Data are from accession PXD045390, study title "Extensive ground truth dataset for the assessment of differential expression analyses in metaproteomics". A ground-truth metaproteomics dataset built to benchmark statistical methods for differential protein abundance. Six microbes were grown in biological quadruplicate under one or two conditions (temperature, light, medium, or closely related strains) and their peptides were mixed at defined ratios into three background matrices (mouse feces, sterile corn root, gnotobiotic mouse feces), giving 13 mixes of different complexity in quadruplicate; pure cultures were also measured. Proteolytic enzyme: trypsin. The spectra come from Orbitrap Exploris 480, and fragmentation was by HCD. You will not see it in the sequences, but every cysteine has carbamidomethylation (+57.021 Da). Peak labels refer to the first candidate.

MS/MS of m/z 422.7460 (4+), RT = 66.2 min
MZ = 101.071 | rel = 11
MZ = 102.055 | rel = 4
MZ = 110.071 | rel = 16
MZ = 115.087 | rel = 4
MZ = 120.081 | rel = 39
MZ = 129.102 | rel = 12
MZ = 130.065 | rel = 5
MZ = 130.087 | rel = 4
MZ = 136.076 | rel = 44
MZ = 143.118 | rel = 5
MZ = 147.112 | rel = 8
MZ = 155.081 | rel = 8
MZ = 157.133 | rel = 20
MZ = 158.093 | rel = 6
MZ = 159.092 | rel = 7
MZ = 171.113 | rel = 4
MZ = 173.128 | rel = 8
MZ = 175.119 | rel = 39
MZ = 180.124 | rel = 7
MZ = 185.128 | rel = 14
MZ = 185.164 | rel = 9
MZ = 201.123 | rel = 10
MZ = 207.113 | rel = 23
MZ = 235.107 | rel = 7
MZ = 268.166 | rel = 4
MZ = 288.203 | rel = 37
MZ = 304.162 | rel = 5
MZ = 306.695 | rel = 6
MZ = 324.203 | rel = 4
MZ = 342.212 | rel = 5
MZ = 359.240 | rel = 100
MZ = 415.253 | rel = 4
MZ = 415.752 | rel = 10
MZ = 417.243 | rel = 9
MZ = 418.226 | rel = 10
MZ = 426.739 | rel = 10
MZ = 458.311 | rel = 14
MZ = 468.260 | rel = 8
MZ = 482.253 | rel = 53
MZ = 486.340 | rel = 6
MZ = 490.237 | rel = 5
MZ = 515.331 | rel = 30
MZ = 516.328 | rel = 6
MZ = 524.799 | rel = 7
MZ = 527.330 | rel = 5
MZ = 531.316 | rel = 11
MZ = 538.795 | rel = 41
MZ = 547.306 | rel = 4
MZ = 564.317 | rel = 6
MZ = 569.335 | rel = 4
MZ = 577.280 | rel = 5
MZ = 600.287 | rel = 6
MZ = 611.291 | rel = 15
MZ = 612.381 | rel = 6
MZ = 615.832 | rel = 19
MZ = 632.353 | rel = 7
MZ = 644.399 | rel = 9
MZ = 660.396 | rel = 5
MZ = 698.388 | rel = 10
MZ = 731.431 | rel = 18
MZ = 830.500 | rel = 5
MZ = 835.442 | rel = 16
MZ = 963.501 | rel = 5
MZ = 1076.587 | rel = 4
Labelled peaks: 175.119 -> y1, 288.203 -> y2, 359.240 -> y3, 180.124 -> y3++, 458.311 -> y4, 515.331 -> y5, 612.381 -> y6, 306.695 -> y6++, 569.335 -> b5, 698.388 -> b6, 835.442 -> b7, 418.226 -> b7++, 963.501 -> b8, 482.253 -> b8++, 1076.587 -> b9, 538.795 -> b9++, 615.832 -> b11++, 158.093 -> y1-NH3, 342.212 -> y3-NH3, 102.055 -> a1, 143.118 -> internal AV-CO, 155.081 -> internal PG, 157.133 -> internal AI-CO, 171.113 -> internal AV, 185.128 -> internal AI, 268.166 -> internal LPG, 101.071 -> Imm-Q, 110.071 -> Imm-H
Proposed peptide: ERAVLEHQLPGVAIR
Confidence: almost certain, 99%
Theoretical neutral mass: 1686.9529 Da
Explained intensity: 59%
Cleavages seen: 10 of 14
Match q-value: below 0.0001
Protein match: Beta-ketoacyl-ACP synthase (E0H31_02310, Q8KST9)
Precursor neutral mass: 1686.955 Da
Residues the ladder does not order: E1-L5